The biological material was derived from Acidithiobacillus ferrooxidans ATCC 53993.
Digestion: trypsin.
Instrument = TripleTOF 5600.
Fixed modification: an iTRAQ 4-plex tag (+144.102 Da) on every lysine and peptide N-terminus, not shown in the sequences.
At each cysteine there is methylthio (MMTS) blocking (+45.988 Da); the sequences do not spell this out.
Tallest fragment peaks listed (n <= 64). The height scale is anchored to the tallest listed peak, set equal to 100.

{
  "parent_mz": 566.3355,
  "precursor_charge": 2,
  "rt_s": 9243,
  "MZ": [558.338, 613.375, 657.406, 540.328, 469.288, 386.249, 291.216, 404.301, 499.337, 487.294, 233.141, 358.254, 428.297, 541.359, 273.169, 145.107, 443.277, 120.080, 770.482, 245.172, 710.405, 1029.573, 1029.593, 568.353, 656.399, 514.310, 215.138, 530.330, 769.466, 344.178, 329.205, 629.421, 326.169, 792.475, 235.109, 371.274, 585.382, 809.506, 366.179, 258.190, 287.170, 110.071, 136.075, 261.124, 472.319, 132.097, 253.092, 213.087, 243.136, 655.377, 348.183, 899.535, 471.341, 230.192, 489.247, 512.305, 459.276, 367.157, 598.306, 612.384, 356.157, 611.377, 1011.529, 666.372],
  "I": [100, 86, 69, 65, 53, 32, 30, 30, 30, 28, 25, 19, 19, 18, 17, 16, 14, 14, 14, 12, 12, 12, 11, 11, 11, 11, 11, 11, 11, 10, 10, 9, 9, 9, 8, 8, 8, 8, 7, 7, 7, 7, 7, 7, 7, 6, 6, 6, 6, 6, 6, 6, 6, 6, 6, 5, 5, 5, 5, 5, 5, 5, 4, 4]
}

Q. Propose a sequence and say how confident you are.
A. GALTAVLETL (secure, 99%)

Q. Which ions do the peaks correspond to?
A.
ion	m/z
b2+	273.169
b3+	386.249
b4+	487.294
b5+	558.338
b6+	657.406
b7+	770.482
b8+	899.535
y2-H2O+	215.138
y3-H2O+	344.178
b4-H2O+	469.288
b5-H2O+	540.328
a2+	245.172
a3+	358.254
internal LE	243.136

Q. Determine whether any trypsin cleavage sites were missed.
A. The peptide contains none.

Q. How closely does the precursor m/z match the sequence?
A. The error is -9.2 ppm, given a calculated m/z of 566.3407.

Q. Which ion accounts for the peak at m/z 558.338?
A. It is b5+ at m/z 558.338: the first 5 residues (GALTA), charge 1+.

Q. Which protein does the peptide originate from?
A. Aminomethyl-transferring glycine dehydrogenase subunit GcvPA (DN052_02100, A0A2W1KHI3), residues 438 to 447.